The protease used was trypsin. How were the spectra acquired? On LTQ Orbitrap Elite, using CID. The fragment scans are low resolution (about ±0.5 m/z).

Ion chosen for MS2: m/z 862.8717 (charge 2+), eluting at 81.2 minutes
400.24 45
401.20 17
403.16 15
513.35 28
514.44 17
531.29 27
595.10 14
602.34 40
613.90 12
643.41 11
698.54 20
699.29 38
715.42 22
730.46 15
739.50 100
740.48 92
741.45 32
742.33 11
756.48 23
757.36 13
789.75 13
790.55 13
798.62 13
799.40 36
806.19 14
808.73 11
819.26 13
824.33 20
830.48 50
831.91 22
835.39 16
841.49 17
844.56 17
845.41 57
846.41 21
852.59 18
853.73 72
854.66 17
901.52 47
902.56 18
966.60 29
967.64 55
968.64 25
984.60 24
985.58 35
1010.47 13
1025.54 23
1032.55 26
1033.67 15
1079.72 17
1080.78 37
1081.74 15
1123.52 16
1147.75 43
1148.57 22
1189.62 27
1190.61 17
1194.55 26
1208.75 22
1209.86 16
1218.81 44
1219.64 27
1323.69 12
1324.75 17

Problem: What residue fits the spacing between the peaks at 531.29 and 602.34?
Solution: The step is 71.05; alanine (A) has residue mass 71.04 and matches it.

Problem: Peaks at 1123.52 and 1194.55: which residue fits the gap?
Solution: A residue mass of 71.04, that of alanine (A), matches the observed gap of 71.03.

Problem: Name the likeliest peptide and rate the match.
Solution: AGC(cam)SMADMADLAQVER
Confidence: 99%

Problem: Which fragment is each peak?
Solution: 403.16 y3, 531.29 y4, 602.34 y5, 715.42 y6, 830.48 y7, 901.52 y8, 1032.55 y9, 1147.75 y10, 1218.81 y11, 824.33 b8, 1010.47 b10, 1123.52 b11, 1194.55 b12, 513.35 y4-H2O, 853.73 p-H2O++, 902.56 y8 iso1, 1033.67 y9 iso1, 1148.57 y10 iso1, 1219.64 y11 iso1

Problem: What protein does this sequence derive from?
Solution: Quinolinate synthase (nadA, A0A7V9Z402), residues 107 to 122.

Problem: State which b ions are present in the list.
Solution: b8, b10, b11 and b12.

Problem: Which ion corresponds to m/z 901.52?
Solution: At m/z 901.52: y8, corresponding to the last 8 residues (ADLAQVER), charge 1+.